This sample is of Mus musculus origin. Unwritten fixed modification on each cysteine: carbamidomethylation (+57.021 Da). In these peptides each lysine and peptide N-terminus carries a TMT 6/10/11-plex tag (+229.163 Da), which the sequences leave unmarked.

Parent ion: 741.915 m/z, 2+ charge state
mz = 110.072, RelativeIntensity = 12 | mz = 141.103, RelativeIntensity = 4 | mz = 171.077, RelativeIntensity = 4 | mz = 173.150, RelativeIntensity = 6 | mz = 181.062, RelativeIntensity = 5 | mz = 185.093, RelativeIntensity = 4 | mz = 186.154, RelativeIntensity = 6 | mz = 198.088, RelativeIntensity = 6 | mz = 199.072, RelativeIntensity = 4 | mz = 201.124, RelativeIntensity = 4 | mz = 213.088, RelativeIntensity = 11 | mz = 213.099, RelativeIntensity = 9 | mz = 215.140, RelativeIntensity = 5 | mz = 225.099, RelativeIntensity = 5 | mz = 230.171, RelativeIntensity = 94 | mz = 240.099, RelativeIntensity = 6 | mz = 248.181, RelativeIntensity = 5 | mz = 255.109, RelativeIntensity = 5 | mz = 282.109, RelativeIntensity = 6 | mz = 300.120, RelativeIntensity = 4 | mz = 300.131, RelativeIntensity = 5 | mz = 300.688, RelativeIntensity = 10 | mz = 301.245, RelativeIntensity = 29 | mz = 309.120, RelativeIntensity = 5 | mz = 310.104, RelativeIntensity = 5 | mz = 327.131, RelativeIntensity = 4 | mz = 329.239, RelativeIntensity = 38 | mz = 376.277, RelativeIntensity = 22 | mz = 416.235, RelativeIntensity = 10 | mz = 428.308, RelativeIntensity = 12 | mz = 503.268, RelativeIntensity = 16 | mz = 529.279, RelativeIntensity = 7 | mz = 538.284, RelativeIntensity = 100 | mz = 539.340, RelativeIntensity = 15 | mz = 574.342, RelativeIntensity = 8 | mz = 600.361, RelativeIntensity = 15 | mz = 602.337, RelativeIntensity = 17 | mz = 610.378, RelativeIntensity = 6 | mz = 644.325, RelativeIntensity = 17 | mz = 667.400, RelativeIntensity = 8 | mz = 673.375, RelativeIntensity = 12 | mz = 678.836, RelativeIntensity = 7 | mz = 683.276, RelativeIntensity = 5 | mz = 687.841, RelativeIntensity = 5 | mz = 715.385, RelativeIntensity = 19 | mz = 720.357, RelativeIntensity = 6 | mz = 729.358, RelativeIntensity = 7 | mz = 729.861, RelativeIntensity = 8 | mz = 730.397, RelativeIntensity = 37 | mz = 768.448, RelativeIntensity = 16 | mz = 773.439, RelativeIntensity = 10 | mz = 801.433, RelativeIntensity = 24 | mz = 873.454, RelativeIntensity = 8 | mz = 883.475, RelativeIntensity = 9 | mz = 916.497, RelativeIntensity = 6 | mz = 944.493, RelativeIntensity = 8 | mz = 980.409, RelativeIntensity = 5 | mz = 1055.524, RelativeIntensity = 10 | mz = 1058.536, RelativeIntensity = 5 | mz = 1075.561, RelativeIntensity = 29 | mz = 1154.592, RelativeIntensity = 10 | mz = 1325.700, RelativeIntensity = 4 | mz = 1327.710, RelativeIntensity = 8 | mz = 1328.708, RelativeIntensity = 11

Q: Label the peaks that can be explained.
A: cleaved tag at 230.171, a1 at 301.245, b1 at 329.239, y1 at 376.277, b2 at 428.308, y2 at 539.340, b4 at 600.361, y3 at 610.378, y4 at 667.400, b5 at 715.385, y5 at 768.448, b7 at 873.454, y6 at 883.475, a8 at 916.497, b8 at 944.493, y8 at 1055.524, y9 at 1154.592

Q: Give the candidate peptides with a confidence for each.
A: VVGN[+0.9840]DTGAYK, probability 0.99

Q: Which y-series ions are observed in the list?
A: y1, y2, y3, y4, y5, y6, y8 and y9.

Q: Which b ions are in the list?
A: b1, b2, b4, b5, b7 and b8.